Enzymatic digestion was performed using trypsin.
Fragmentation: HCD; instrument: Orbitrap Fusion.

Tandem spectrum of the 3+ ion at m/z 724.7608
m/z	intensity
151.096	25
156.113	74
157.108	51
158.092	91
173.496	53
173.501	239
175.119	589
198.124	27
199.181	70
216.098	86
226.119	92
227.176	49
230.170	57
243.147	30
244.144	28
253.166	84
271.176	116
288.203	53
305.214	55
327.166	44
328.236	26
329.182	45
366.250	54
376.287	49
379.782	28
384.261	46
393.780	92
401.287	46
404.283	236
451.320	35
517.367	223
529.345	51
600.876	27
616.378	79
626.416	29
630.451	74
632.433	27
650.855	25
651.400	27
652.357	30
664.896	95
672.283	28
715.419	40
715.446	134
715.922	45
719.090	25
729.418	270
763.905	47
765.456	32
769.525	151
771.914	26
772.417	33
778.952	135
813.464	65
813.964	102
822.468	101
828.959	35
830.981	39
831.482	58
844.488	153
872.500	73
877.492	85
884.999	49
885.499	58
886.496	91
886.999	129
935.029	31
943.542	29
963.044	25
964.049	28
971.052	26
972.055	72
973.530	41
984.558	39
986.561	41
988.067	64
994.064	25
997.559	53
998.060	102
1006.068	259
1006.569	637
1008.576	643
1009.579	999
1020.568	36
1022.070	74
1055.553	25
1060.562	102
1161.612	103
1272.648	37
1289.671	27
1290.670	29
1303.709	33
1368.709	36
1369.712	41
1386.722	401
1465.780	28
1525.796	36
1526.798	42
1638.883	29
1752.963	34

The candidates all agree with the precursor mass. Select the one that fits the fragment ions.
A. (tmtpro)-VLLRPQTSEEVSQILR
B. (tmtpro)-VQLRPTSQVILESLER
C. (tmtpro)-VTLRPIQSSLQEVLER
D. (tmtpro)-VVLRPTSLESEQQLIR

Selected: A, (tmtpro)-VLLRPQTSEEVSQILR.

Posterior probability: 99%
Identified fragments:
157.108	y(1)-H2O
158.092	y(1)-NH3
175.119	y(1)
198.124	PQ-CO internal
199.181	LL-CO internal
216.098	SQ internal
226.119	PQ internal
227.176	LL internal
271.176	y(2)-NH3
288.203	y(2)
305.214	intact tag
327.166	PQT internal
329.182	SQI internal
376.287	a(1)
384.261	y(3)-NH3
393.780	b(4)²⁺
401.287	y(3)
404.283	b(1)
517.367	b(2)
529.345	y(4)
616.378	y(5)
630.451	b(3)
664.896	b(9)²⁺
672.283	PQTSEE internal
715.446	y(6)
719.090	precursor-NH3³⁺
729.418	b(10)²⁺
769.525	b(4)-NH3
771.914	y(13)²⁺
772.417	y(13)²⁺ 13C
778.952	b(11)²⁺
813.464	b(12)-H2O²⁺
813.964	b(12)-H2O²⁺ 13C
822.468	b(12)²⁺
844.488	y(7)
877.492	b(13)-H2O²⁺
884.999	y(15)²⁺
885.499	y(15)²⁺ 13C
886.496	b(13)²⁺
886.999	b(13)²⁺ 13C
973.530	y(8)
1060.562	y(9)
1161.612	y(10)
1272.648	y(11)-NH3
1289.671	y(11)
1290.670	y(11) 13C
1368.709	y(12)-H2O
1369.712	y(12)-H2O 13C
1386.722	y(12)
1525.796	y(13)-NH3
1526.798	y(13)-NH3 13C
1638.883	y(14)-NH3